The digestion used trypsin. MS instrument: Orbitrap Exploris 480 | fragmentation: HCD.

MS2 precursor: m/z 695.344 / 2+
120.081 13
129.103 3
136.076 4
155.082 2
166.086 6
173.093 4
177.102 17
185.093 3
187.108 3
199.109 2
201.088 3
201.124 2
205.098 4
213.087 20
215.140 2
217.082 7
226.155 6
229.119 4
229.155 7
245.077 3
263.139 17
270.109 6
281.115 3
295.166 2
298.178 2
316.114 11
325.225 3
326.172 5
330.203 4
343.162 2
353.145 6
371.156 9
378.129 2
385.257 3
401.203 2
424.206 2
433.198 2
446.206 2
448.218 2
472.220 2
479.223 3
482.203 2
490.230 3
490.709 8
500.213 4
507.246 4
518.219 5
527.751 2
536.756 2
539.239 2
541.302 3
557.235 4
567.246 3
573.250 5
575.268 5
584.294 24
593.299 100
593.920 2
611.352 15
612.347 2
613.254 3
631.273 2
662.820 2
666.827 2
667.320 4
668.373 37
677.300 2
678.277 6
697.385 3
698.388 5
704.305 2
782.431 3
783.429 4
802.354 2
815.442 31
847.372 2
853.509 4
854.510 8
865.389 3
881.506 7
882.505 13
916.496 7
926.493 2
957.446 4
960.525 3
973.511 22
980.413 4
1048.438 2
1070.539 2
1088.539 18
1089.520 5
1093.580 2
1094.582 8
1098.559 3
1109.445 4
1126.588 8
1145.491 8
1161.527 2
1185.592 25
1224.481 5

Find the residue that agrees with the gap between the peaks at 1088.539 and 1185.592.
Between the peaks lies a gap of 97.053, matching proline (P), for which the residue mass is 97.053.

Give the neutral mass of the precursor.
Applying (m/z − 1.00728) × 2 yields 1388.673 Da.

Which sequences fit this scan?
GFPDGTFGPERPL
Assignment confidence: 99%

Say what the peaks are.
229.16: y2, 385.26: y3, 611.35: y5, 668.37: y6, 815.44: y7, 916.50: y8, 973.51: y9, 1088.54: y10, 1185.59: y11, 593.30: y11^2, 205.10: b2, 1161.53: b11, 584.29: y11-H2O^2, 557.24: b6-H2O, 704.31: b7-H2O, 177.10: a2, 155.08: int. GP, 185.09: int. PD-CO, 213.09: int. PD, 270.11: int. PDG, 371.16: int. PDGT, 120.08: imm(F)